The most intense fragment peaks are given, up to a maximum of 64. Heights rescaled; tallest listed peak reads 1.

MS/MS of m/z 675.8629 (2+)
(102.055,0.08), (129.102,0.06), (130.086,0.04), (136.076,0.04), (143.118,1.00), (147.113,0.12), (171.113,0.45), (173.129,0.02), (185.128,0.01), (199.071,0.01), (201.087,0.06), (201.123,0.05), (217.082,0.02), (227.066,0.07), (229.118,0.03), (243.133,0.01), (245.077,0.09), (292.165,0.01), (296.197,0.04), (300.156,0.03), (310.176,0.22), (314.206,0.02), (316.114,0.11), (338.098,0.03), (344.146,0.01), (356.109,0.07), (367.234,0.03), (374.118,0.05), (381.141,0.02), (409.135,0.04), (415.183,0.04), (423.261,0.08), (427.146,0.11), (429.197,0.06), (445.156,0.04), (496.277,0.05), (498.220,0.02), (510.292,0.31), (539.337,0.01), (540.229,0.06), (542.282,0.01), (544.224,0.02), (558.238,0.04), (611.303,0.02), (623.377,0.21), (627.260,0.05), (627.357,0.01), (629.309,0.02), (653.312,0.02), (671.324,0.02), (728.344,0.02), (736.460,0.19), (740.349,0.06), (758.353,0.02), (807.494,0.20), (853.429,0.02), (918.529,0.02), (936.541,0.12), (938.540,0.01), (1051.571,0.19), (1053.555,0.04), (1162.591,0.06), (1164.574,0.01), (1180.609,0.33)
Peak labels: 102.055: imm(E); 129.102: y(1)-18; 130.086: y(1)-17; 136.076: imm(Y); 143.118: a(2); 147.113: y(1); 171.113: b(2); 173.129: internal LS-28; 185.128: internal AL; 201.087: internal EA; 201.123: internal LS; 217.082: internal ED-28; 227.066: internal ED-18; 229.118: internal VE; 245.077: internal ED; 292.165: y(2)-18; 296.197: internal LLS-18; 300.156: b(3); 310.176: y(2); 314.206: internal LLS; 316.114: internal DEA; 344.146: internal VED; 356.109: internal EDE-18; 374.118: internal EDE; 415.183: b(4); 423.261: y(3); 429.197: internal DEAL; 445.156: internal EDEA; 510.292: y(4); 544.224: b(5); 623.377: y(5); 728.344: b(7); 736.460: y(6); 807.494: y(7); 918.529: y(8)-18; 936.541: y(8); 1051.571: y(9); 1162.591: y(10)-18; 1180.609: y(10)
Ranked matches:
1. AVEDEALLSIYK (99%)
Mods: none | Monoisotopic mass: 1349.7078 Da | Precursor error: +2.5 ppm | Intensity explained: 86% | Protein: BOS complex subunit NCLN (NCLN, Q969V3) | Organism: Homo sapiens

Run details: organism=Homo sapiens. Precursor fragmentation: HCD.